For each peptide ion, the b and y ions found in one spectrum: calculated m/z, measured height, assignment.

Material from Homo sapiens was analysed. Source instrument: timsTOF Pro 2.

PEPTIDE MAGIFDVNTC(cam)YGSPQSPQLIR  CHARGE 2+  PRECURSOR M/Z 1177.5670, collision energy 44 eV
401.29	43.0 [y3]
520.26	56.1 [b5]
529.35	62.6 [y4]
626.40	45.8 [y5]
713.43	100.0 [y6]
734.35	55.1 [b7]
938.54	49.5 [y8]
949.44	37.4 [b9]
1025.57	36.5 [y9]
1082.60	38.3 [y10]
1109.48	37.4 [b10]
1245.66	39.3 [y11]
1405.69	12.2 [y12]

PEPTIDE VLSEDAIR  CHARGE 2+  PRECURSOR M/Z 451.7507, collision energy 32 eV
288.20	24.3 [y2]
359.24	83.9 [y3]
474.27	41.4 [y4]
603.31	13.0 [y5]
690.34	100.0 [y6]
803.43	43.5 [y7]

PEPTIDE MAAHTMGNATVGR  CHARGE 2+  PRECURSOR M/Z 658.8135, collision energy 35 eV
232.14	64.5 [y2]
331.21	91.6 [y3]
411.18	81.3 [b4]
432.26	32.7 [y4]
503.29	92.5 [y5]
512.23	54.2 [b5]
617.34	84.1 [y6]
643.27	89.7 [b6]
674.36	99.1 [y7]
700.29	58.0 [b7]
805.40	98.1 [y8]
814.33	25.2 [b8]
885.37	24.3 [b9]
906.45	100.0 [y9]
1043.51	23.4 [y10]
1114.54	24.3 [y11]
1185.58	42.1 [y12]